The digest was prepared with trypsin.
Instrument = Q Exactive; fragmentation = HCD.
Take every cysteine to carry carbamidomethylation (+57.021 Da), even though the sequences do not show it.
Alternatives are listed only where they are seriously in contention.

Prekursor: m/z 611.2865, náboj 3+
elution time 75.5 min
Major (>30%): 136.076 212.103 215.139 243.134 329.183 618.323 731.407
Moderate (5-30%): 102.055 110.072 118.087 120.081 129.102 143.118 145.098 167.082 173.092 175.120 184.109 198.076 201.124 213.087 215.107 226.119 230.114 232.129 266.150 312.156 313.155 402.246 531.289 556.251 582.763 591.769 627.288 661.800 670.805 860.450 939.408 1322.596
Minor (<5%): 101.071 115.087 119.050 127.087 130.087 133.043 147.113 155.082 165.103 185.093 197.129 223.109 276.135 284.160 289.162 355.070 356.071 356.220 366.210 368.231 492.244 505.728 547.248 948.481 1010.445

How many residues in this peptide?
Its length is 17 residues.

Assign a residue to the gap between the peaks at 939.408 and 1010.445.
The peaks are 71.037 apart, matching alanine (A) with residue mass 71.037.

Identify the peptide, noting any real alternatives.
DKNNHCGIATAASYPNV (99%)

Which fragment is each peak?
118.087 -> y1 | 232.129 -> y2 | 329.183 -> y3 | 492.244 -> y4 | 939.408 -> b8 | 1010.445 -> b9 | 505.728 -> b9++ | 556.251 -> b10++ | 591.769 -> b11++ | 627.288 -> b12++ | 670.805 -> b13++ | 312.156 -> y3-NH3 | 226.119 -> b2-H2O | 547.248 -> b10-H2O++ | 582.763 -> b11-H2O++ | 1322.596 -> b13-H2O | 661.800 -> b13-H2O++ | 212.103 -> int(AAS-H2O) | 230.114 -> int(AAS) | 110.072 -> imm. H | 133.043 -> imm. C(cam) | 136.076 -> imm. Y

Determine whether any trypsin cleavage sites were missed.
1, on the C-terminal side of K2.

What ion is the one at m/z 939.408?
It is b8 at m/z 939.408: the first 8 residues (DKNNHCGI), charge 1+.

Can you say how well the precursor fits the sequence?
Error +3.1 ppm vs. calculated m/z 611.2846.

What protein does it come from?
Cathepsin L2 (CTSV, O60911), residues 318 to 334.